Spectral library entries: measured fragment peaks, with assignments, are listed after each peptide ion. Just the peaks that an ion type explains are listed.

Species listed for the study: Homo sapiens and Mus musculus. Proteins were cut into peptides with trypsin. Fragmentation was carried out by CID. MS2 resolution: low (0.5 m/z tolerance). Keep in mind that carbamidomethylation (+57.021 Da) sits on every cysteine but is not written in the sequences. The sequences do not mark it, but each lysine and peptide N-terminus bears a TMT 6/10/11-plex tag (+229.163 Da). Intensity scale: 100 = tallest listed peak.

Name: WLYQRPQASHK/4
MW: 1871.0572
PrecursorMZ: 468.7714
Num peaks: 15
257.10 32 y2^2+
376.17 73 y1
377.25 10 y1 isotope
448.75 17 y6^2+ or y9^3+
464.35 39 precursor-18^4+
489.05 21 b5^2+
513.25 28 y2
529.20 23 b2
530.22 5 b2 isotope
590.79 9 y8^2+
601.33 27 b7^2+
636.94 54 b8^2+
671.31 23 y4
680.45 100 b9^2+
729.10 8 y10^2+
Match probability: 99%